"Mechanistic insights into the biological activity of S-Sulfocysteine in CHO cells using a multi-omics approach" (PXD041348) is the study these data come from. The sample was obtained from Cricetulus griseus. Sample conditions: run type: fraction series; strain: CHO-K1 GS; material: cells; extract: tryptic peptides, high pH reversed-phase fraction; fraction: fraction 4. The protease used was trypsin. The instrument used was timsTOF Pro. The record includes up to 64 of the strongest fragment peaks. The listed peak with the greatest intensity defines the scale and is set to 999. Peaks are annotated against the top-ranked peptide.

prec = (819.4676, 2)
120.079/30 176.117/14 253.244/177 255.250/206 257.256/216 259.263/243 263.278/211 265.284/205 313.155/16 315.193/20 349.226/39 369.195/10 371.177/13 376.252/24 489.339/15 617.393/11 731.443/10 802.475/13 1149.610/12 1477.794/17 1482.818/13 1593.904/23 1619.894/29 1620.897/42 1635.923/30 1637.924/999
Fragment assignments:
369.195  y6^2
1149.610  y10
376.252  b1
489.339  b2
617.393  b3
731.443  b4
802.475  b5
1637.924  precursor
120.079  immonium F
Candidate: [TMTpro]-ALQNAVTTFVNR, probability 90%
Molecular formula: C66[13C]7H121N19[15N]2O21
Precursor mass error: -0.9 ppm
Explained intensity: 43%
Cleavages seen: 6 of 11
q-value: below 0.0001